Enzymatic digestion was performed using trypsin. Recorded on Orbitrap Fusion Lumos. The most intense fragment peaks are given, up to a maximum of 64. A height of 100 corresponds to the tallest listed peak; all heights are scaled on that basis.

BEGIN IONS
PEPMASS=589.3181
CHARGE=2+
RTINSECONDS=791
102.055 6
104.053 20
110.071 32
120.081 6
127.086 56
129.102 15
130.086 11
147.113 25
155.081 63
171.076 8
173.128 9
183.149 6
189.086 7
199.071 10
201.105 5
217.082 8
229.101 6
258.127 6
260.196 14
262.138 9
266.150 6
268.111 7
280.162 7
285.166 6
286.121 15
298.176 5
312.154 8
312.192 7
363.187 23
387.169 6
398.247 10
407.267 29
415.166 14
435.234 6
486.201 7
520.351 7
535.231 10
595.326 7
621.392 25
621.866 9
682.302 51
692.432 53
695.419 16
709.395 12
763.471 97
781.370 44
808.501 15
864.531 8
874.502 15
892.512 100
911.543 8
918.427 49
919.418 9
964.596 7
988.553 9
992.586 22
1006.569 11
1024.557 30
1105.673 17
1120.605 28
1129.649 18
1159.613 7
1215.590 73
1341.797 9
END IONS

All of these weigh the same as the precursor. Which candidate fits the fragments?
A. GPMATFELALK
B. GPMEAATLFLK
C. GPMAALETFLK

Option B. Matched b and y ions per candidate: 7 for A, 14 for B and 8 for C.

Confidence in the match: firm
Matched peaks:
ion	m/z
E immonium	102.055
M immonium	104.053
F immonium	120.081
a2	127.086
y1-H2O	129.102
y1-NH3	130.086
y1	147.113
b2	155.081
int(PM-CO)	201.105
int(PM)	229.101
a3	258.127
y2	260.196
b3-H2O	268.111
b3	286.121
a4	387.169
y3	407.267
b4	415.166
b5	486.201
y4	520.351
y5	621.392
y6	692.432
y7	763.471
y8-H2O	874.502
y8	892.512
b9	918.427
y10	1120.605